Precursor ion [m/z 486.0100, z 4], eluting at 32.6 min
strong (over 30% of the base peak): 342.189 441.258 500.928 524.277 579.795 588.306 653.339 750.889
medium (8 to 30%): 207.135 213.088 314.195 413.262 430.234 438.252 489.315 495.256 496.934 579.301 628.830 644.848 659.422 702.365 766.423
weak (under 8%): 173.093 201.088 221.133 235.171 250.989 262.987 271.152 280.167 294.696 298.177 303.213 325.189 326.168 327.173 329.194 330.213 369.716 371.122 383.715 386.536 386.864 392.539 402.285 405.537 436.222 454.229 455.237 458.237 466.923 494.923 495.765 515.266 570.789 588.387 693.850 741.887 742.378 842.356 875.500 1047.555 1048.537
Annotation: 653.339 [b6] | 441.258 [b4] | 524.277 [y10 2+] | 750.889 [y14 2+] | 342.189 [b3] | 588.306 [y11 2+] | 500.928 [y14 3+] | 579.795 [y11-NH3 2+] | 213.088 [int(PD)] | 489.315 [y4] | 644.848 [y12 2+] | 766.423 [b7] | 579.301 [y11-H2O 2+] | 413.262 [a4] | 438.252 [y8 2+] | 702.365 [y13 2+] | 659.422 [y6] | 430.234 [y12 3+] | 314.195 [a3] | 454.229 [int(PDIQ)] | 221.133 [b4 2+] | 588.387 [y5] | 1047.555 [y10] | 495.765 [y9 2+] | 271.152 [b2] | 742.378 [y14-NH3 2+] | 875.500 [y8] | 392.539 [y11 3+] | 741.887 [y14-H2O 2+] | 383.715 [b7 2+] | 330.213 [y6 2+] | 327.173 [b6 2+] | 294.696 [y5 2+] | 201.088 [int(EA)] | 693.850 [y13-NH3 2+] | 173.093 [int(EA-CO)] | 402.285 [y3] | 303.213 [y2]
Candidate sequences:
1. RNAVPDIQGDSEAVSVRK - 99%
Modified residues: none
Elemental formula: C80H137N27O29
Theoretical neutral mass: 1940.0076 Da
Precursor error: +1.7 ppm
Matched intensity: 88%
Residues the ladder does not order: R1-N2, S11-E12, R17-K18

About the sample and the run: Sample origin: Homo sapiens. Protease for the digest: trypsin. Fragmentation was carried out by HCD.